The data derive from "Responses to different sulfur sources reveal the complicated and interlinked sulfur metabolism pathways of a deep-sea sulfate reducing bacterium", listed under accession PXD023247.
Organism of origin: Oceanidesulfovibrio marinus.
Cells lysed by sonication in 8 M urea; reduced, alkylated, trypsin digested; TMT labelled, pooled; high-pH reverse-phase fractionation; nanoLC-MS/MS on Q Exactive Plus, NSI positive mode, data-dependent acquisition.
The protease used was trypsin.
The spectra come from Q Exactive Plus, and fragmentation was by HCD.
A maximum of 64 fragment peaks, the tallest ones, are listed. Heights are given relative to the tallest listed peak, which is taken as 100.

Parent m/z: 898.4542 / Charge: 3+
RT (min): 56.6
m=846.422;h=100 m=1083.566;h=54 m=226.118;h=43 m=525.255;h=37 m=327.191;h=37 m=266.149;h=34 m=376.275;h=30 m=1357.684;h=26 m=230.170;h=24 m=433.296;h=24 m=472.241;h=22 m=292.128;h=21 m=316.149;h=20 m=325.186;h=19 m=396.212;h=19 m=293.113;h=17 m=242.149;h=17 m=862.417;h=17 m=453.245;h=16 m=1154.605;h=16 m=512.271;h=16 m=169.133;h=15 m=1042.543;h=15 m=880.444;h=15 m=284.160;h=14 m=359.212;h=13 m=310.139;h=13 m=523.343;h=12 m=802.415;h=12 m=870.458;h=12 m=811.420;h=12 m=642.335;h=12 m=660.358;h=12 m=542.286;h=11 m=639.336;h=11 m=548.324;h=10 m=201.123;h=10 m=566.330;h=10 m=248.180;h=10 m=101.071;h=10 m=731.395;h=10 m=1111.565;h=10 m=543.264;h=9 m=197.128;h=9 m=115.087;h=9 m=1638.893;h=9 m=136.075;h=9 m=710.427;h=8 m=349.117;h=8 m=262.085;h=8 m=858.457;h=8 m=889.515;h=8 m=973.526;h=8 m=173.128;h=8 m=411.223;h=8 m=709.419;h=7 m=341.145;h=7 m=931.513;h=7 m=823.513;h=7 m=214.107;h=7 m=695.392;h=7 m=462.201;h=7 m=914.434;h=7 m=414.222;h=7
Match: (tmt)-LAMDADPVSLDPQVQLSGGM(ox)LQY
Confidence in the match: 90%
Modified residues: a TMT 6/10/11-plex tag on the N-terminus and oxidation on M20
Elemental formula: C114[13C]4H190N27[15N]O39S2
Bond coverage: 6 of 22
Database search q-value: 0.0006
Protein: ABC transporter substrate-binding protein (DQK91_19555, A0A6P1ZEQ2)
Cleavage: one end was not made by the enzyme
Peak assignments: 101.07 (Imm-Q); 136.08 (Imm-Y); 230.17 (tag ion); 262.09 (internal GGM(ox)); 266.15 (internal PVS-H2O); 284.16 (internal PVS); 292.13 (y2-H2O); 293.11 (y2-NH3); 310.14 (y2); 316.15 (internal SLD); 325.19 (internal PQV); 341.15 (internal DPQ); 349.12 (internal SGGM(ox)); 453.25 (internal PQVQ); 512.27 (internal PVSLD); 566.33 (internal PQVQL); 660.36 (b4); 731.40 (b5); 846.42 (b6); 1042.54 (b8); 1357.68 (b11)